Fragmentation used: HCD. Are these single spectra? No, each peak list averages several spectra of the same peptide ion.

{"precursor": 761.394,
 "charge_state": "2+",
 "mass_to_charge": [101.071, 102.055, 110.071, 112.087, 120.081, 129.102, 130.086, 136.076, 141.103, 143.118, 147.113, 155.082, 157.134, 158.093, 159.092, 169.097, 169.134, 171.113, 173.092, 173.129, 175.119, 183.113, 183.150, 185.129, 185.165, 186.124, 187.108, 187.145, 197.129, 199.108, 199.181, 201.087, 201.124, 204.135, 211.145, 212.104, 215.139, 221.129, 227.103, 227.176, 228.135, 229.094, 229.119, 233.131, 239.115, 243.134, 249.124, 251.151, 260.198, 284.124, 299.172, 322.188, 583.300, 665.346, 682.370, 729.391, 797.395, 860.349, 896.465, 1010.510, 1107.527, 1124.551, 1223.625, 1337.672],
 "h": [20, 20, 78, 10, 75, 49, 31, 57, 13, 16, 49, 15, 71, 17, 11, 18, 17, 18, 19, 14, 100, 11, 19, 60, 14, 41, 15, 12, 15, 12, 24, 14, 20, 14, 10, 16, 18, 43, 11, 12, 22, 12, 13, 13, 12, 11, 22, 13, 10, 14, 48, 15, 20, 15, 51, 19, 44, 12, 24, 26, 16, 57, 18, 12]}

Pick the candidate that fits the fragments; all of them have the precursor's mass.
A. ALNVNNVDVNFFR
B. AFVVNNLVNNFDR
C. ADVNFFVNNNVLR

Answer: A, ALNVNNVDVNFFR.

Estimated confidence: 0.99
Interpreted peaks:
175.12,y1 +R
322.19,y2 +F
583.30,y4 +NF
682.37,y5 +V
797.40,y6 +D
896.47,y7 +V
1010.51,y8 +N
1124.55,y9 +N
1223.63,y10 +V
1337.67,y11 +N
185.13,b2 +AL
299.17,b3 +N
158.09,y1-17
665.35,y5-17
1107.53,y9-17
157.13,a2
228.14,internal LN
229.09,internal NN
112.09,R-17 immonium
120.08,F immonium